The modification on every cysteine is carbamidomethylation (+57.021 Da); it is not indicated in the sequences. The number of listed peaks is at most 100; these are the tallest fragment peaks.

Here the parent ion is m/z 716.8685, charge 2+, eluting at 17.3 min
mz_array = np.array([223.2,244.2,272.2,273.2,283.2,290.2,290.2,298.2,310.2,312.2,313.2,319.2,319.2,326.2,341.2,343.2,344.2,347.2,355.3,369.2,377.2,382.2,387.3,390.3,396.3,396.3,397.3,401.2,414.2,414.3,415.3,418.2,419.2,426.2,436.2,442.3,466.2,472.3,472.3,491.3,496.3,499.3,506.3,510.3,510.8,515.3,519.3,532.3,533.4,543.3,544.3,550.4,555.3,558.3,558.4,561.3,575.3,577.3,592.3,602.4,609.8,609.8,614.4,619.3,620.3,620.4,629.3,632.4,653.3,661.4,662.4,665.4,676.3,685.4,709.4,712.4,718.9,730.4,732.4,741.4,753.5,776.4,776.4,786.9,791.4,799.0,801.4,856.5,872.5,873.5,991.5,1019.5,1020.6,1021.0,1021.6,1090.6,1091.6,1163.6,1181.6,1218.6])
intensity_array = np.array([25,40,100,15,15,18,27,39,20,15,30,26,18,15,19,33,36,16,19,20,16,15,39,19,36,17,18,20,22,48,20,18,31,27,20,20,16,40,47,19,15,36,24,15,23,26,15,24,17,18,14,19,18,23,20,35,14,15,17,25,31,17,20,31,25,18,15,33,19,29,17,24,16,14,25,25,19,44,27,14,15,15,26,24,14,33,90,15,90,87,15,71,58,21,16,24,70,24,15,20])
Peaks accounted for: 244.2: b2 | 326.2: y3-H2O or b3-NH3 | 343.2: b3 | 344.2: y3 | 396.3: b4-H2O | 414.3: b4 | 543.3: b5-H2O | 561.3: b5 | 614.4: b6-H2O | 632.4: b6 | 685.4: b7-H2O | 730.4: y6 | 801.4: y7 | 872.5: y8 | 1019.5: y9 | 1020.6: y9 iso1 | 1090.6: y10
Possible identities:
- SRVAFAALCLNNP - very strong
Theoretical neutral mass: 1431.7293 Da
Precursor mass error: -4.8 ppm
Matched intensity: 26%
Backbone bonds with an ion: 7 of 12
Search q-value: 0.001
Species: Saccharomyces cerevisiae
Precursor neutral mass: 1431.722 Da
Termini: one end was not made by the enzyme
Order not fixed by the main ion series: S1-R2, L8-L10, N11-P13

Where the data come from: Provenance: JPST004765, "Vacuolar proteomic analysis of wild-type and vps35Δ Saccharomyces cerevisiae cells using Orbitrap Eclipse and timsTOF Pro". Origin (species): Saccharomyces cerevisiae. Recorded for this sample: strain: BY4741; material: isolated vacuoles; genotype: vps35 deletion; time: stationary phase. Digestion enzyme: trypsin. Expect fragment mass errors of up to 0.5 m/z.